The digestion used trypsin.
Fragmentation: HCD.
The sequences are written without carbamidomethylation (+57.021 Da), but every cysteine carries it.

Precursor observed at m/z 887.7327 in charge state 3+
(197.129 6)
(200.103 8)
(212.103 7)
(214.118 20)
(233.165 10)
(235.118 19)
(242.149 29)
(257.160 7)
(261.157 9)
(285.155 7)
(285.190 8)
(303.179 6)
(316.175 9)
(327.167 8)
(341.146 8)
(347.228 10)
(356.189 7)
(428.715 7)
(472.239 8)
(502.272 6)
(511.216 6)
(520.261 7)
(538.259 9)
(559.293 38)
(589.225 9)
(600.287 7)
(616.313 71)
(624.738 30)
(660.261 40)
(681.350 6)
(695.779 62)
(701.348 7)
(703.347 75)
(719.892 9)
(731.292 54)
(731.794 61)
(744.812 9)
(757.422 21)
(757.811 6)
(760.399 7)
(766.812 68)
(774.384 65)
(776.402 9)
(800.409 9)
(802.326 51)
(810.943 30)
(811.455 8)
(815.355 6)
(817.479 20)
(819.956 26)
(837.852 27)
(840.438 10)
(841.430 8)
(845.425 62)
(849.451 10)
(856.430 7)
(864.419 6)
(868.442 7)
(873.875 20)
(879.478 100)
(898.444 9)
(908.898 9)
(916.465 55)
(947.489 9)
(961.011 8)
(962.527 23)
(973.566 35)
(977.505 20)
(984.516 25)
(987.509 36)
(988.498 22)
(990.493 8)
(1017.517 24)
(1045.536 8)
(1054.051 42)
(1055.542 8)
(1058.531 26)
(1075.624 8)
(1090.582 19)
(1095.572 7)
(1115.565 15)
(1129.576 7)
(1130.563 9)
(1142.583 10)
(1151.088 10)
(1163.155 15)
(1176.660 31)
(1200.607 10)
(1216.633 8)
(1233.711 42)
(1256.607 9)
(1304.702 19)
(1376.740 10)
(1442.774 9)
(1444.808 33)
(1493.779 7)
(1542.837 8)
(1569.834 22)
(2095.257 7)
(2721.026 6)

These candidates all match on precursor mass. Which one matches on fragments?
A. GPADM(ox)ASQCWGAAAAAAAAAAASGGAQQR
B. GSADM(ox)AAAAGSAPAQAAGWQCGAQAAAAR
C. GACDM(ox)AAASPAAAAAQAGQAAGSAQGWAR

Best fit: A
b and y ions with a match: 14 for A, 0 for B and 0 for C.

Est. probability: 0.99
What each peak is: {"y2": 303.179, "y4": 502.272, "y5": 559.293, "y6": 616.313, "y7": 703.347, "y8": 774.384, "y9": 845.425, "y10": 916.465, "y11": 987.509, "y12": 1058.531, "y13": 1129.576, "y14": 1200.607, "y20 2+": 864.419, "b4": 341.146, "y10-H2O": 898.444, "internal-GAA": 200.103, "internal-AAA": 214.118, "internal-AAAA": 285.155, "internal-PADM(ox)AS": 589.225}